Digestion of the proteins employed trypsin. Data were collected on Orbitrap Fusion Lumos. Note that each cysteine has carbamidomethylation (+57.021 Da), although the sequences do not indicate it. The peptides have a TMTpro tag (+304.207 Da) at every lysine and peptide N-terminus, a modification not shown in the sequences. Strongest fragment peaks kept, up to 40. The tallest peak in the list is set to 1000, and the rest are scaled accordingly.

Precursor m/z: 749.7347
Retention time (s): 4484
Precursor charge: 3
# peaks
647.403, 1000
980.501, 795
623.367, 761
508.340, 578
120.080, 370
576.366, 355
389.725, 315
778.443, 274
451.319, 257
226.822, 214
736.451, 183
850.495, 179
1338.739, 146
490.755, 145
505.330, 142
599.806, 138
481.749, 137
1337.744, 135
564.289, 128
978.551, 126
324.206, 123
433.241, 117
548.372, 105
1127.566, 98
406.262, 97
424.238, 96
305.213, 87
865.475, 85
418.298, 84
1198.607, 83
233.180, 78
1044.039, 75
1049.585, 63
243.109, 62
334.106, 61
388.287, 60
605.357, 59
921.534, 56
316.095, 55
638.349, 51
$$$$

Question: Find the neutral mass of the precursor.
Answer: Neutral mass: 2246.182 Da; formula: (m/z − 1.00728) × 3.

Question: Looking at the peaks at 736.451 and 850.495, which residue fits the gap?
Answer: A residue mass of 114.043, that of asparagine (N), matches the observed gap of 114.044.

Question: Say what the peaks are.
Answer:
* 120.080 = immonium F
* 243.109 = GAN internal
* 305.213 = cleaved tag
* 316.095 = MSD-H2O internal
* 334.106 = MSD internal
* 406.262 = b1
* 451.319 = y1
* 505.330 = b2
* 508.340 = y2
* 548.372 = a3
* 576.366 = b3
* 605.357 = y3-H2O
* 623.367 = y3
* 647.403 = b4
* 736.451 = y4
* 778.443 = b5
* 850.495 = y5
* 865.475 = b6
* 921.534 = y6
* 978.551 = y7
* 980.501 = b7
* 1049.585 = y8
* 1127.566 = b8
* 1198.607 = b9

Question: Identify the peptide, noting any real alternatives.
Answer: TVAAMSDFAAGANIDGK
ID confidence: confident, 99%
Could also be: none